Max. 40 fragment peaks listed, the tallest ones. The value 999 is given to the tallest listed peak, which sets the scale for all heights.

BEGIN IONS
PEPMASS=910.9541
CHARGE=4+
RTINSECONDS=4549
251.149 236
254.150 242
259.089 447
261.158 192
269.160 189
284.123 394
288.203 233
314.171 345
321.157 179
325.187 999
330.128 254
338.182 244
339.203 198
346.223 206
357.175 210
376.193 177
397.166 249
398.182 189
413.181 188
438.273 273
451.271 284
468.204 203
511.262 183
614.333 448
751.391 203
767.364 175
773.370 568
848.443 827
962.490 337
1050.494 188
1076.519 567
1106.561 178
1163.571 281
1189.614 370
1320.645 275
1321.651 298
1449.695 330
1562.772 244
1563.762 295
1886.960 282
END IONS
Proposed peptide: LAEEFGPEWAM[Oxidation]QHIVPQVLEMINNPHYLYR [probable]
Modified residues: oxidation on M11
Formula: C167H246N42O46S2
Monoisotopic mass: 3639.7643 Da
Cleavages seen: 13 of 29
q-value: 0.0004
Measured neutral mass: 3639.787 Da
Order not shown by the fragments: L1-E3, E4-V15, P16-V18, Y29-R30
Peak annotations: 338.182 (y2) | 451.271 (y3) | 614.333 (y4) | 751.391 (y5) | 376.193 (y5++) | 848.443 (y6) | 962.490 (y7) | 1076.519 (y8) | 1189.614 (y9) | 1320.645 (y10) | 1449.695 (y11) | 1562.772 (y12) | 1886.960 (y15) | 314.171 (b3) | 321.157 (y2-NH3) | 773.370 (y12-NH3++) | 251.149 (HI internal) | 284.123 (GPE internal) | 325.187 (VPQ internal) | 330.128 (AEE internal) | 398.182 (PHY internal) | 413.181 (PEW internal) | 438.273 (IVPQ internal) | 1321.651 (y10 isotope) | 1563.762 (y12 isotope)

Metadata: The proteins were cleaved with trypsin. MS/MS fragmentation: HCD.